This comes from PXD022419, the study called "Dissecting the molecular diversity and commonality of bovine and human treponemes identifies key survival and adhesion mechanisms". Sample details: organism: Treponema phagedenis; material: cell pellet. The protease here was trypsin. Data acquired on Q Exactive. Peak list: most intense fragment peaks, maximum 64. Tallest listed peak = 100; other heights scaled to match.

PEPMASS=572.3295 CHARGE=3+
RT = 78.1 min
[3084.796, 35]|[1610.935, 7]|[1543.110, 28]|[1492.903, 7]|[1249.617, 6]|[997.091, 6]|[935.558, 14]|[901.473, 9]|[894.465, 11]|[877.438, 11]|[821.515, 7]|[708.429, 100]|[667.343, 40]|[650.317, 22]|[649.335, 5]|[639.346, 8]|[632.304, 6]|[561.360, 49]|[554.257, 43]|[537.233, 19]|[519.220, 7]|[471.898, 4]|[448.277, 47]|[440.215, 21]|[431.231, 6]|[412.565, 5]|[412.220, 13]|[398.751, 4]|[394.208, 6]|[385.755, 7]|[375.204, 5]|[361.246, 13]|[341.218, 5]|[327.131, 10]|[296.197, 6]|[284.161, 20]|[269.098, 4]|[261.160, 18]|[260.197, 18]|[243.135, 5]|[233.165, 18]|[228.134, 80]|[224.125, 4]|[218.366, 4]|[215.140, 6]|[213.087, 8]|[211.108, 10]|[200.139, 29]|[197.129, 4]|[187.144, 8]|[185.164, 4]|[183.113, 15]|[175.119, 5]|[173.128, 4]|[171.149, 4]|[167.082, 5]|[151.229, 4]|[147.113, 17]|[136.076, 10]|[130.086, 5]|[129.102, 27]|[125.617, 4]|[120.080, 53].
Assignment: INLPDGGLNIFISTLK (high)
Mods: none
Cleavages seen: 11 of 15
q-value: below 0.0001
Protein: Lon protease (lon, A0A0B7GSF2)
Location: 136-151
Neutral mass: 1713.967 Da
Order taken from the database: I1-N2, P4-G7
Fragment assignments:
147.113 y1
260.197 y2
361.246 y3
448.277 y4
561.360 y5
708.429 y6
821.515 y7
935.558 y8
228.134 b2
341.218 b3
667.343 b7
894.465 b9
129.102 y1-H2O
130.086 y1-NH3
211.108 b2-NH3
649.335 b7-H2O
650.317 b7-NH3
877.438 b9-NH3
200.139 a2
639.346 a7
187.144 int TL-CO
197.129 int TL-H2O
213.087 int PD
215.140 int TL
233.165 int IF-CO
261.160 int IF
327.131 int PDGG
375.204 int NIF
440.215 int NLPD
554.257 int PDGGLN
120.080 imm. F